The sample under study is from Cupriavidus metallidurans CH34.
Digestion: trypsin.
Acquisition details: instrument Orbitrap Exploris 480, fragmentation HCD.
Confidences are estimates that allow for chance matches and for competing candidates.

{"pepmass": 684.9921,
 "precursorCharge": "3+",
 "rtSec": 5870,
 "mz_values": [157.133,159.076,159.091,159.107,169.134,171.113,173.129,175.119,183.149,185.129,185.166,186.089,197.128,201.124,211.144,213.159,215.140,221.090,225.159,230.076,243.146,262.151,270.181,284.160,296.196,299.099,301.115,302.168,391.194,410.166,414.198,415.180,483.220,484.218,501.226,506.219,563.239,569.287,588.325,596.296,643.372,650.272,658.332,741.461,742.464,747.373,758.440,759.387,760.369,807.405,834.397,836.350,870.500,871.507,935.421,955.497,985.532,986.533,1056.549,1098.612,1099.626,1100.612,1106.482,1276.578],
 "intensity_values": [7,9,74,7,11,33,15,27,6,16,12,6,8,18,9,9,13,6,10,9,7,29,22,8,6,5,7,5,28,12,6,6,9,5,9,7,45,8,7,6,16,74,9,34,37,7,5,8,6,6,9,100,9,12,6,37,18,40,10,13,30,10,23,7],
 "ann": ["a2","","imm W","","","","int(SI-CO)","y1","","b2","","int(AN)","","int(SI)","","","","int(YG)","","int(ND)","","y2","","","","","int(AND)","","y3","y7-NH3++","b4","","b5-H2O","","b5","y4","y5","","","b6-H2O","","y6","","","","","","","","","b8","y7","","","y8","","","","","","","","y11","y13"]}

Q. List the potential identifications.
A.
* IANDSIYGLGGGVWSGDESR	confident
Probably mixed in: GIVLDEPSVVAIR/2 at m/z 684.40, with 171.113 = b2; 270.181 = b3; 741.461 = y7; 870.500 = y8; 985.532 = y9; 1098.612 = y10